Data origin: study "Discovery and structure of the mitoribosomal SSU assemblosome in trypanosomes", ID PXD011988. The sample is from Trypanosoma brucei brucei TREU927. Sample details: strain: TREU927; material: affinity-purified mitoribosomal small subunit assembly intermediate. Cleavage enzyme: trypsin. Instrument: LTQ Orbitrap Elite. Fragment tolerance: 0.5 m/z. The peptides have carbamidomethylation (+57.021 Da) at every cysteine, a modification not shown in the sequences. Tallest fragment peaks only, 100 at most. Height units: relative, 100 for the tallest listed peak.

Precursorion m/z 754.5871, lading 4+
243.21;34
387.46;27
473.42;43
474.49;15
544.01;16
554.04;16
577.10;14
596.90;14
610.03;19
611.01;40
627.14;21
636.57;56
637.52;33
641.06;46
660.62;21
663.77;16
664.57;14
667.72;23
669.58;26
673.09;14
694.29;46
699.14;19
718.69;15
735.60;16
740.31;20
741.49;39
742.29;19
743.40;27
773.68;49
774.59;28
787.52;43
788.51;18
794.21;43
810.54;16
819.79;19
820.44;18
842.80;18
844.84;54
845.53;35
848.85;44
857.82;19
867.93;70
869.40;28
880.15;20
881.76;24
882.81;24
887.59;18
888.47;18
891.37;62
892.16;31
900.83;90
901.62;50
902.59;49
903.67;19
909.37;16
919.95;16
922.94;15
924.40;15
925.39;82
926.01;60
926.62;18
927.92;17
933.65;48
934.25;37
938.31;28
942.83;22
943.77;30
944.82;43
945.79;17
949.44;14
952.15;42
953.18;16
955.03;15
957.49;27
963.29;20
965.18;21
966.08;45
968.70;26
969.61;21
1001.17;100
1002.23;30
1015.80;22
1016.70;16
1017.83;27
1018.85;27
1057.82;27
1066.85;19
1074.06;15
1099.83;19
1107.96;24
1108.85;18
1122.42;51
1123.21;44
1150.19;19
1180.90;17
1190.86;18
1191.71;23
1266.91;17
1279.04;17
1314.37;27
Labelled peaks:
473.42 y5
636.57 y6
773.68 y7
387.46 y7(2+)
1015.80 y9
952.15 y17(2+)
1017.83 y18(2+)
1180.90 y20(2+)
787.52 y20(3+)
1266.91 y22(2+)
844.84 y22(3+)
925.39 y24(3+)
243.21 b2
900.83 b15(2+)
1001.17 b17(2+)
1057.82 b18(2+)
1122.42 b19(2+)
1190.86 b20(2+)
474.49 y5+i
774.59 y7+i
1016.70 y9+i
Candidates:
- LELQGDYYMEGGMFQEALEHYGVVAK + a potassium ion in place of a proton (+37.956 Da) (site open), 0.90
Protein: Tetratricopeptide repeat (Tb06.4F7.470, Q585Z1) | Taxon: Trypanosoma brucei